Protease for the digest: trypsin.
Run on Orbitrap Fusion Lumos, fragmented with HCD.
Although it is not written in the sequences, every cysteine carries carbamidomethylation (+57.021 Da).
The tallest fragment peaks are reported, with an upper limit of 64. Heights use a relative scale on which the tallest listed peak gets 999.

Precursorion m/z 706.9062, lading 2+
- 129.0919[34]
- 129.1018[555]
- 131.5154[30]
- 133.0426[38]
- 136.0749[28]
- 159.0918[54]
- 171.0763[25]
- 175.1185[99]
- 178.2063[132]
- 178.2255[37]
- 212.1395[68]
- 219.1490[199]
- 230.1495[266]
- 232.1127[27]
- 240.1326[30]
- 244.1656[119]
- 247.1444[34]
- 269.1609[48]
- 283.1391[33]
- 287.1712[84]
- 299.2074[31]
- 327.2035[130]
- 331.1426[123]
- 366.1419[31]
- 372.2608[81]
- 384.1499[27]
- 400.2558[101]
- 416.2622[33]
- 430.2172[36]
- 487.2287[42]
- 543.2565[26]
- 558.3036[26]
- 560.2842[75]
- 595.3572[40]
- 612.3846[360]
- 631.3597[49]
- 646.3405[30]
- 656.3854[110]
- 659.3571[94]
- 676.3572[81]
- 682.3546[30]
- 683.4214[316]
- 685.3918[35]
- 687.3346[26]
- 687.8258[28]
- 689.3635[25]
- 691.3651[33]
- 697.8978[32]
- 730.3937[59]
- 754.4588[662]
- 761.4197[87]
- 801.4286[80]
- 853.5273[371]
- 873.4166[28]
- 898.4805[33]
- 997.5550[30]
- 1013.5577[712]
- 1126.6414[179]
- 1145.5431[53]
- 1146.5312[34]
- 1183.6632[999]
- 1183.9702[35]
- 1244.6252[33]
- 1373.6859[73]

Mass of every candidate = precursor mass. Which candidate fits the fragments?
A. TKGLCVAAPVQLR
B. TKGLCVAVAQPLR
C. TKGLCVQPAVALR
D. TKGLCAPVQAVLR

Answer: A

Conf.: 0.99
Interpreted peaks: [(133.0426, "immonium C(cam)"), (175.1185, "y1+"), (212.1395, "b2-H2O+"), (230.1495, "b2+"), (240.1326, "int AAP"), (269.1609, "b3-H2O+"), (287.1712, "b3+"), (299.2074, "int KGL"), (331.1426, "int GLC"), (372.2608, "a4+"), (400.2558, "b4+"), (416.2622, "y3+"), (543.2565, "b5-NH3+"), (560.2842, "b5+"), (595.3572, "y5-NH3+"), (612.3846, "y5+"), (631.3597, "a6+"), (656.3854, "y12++"), (659.3571, "b6+"), (683.4214, "y6+"), (697.8978, "prec-H2O++"), (730.3937, "b7+"), (754.4588, "y7+"), (801.4286, "b8+"), (853.5273, "y8+"), (898.4805, "b9+"), (997.5550, "b10+"), (1013.5577, "y9+"), (1126.6414, "y10+"), (1183.6632, "y11+")]